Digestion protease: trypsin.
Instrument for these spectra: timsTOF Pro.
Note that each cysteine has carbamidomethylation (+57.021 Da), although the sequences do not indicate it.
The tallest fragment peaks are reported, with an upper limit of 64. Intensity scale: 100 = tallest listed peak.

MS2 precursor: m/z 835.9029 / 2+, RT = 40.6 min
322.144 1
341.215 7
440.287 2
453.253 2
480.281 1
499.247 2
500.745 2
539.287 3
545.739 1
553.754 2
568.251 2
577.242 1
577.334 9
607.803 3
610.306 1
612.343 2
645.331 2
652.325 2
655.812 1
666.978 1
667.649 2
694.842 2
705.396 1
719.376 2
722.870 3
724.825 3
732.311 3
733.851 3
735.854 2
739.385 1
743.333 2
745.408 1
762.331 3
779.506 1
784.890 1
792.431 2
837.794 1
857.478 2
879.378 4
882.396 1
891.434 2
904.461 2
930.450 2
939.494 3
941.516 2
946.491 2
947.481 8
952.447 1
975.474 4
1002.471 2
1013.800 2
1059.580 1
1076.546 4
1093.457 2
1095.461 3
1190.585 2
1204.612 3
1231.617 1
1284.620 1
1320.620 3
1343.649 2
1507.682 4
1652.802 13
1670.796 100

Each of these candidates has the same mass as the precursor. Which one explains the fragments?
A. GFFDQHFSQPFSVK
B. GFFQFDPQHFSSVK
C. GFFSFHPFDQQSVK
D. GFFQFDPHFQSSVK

A
Matched b and y ions by option: 10 for A, 1 for B, 1 for C and 1 for D.

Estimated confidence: 0.99
Assigned peaks: 1670.796: parent | 577.334: y5 | 1076.546: y9 | 879.378: b7 | 732.311: b6 | 939.494: y8 | 1204.612: y10 | 733.851: y12^2 | 792.431: y7 | 480.281: y4 | 705.396: y6 | 577.242: b5-H2O